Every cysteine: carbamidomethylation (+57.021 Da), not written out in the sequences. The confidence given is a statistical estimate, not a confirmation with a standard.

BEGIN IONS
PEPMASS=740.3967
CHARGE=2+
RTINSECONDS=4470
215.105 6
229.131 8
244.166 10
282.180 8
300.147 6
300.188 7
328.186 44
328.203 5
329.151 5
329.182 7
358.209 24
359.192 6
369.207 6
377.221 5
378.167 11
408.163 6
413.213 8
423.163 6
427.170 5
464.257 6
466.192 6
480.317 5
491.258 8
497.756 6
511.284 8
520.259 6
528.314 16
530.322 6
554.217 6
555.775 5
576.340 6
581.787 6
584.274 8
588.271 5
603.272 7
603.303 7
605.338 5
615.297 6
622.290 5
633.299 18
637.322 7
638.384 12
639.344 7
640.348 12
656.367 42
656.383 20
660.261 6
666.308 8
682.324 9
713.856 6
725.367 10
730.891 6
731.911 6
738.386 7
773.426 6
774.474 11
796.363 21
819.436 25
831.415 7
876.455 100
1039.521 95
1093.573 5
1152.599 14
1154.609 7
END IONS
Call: VDILYGYQGLNPK
Conf.: high, 99%
Alternatives: nothing close
Elemental formula: C69H106N16O20; Monoisotopic mass: 1478.7769 Da; Error: +1.3 ppm; Intensity explained: 52%; Bonds covered: 9 of 12; Precursor neutral mass: 1478.779 Da
Identified fragments:
b2 215.105
y2 244.166
a3 300.188
b3 328.186
y3 358.209
int. QGLN 413.213
y5-NH3 511.284
y9++ 520.259
y5 528.314
y6-NH3 639.344
y6 656.367
y7 819.436
y8 876.455
y9 1039.521
y10 1152.599

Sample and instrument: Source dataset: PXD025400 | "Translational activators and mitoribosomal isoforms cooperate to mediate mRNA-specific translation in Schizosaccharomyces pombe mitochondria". Source organism: Schizosaccharomyces pombe 927. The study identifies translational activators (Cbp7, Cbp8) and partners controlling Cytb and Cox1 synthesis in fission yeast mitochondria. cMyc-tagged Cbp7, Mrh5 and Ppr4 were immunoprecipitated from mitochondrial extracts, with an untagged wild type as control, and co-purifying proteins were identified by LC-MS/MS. Sample conditions: material: mitochondria; extract: anti-cMyc immunoprecipitate. Cleavage enzyme: trypsin. MS instrument: timsTOF Pro.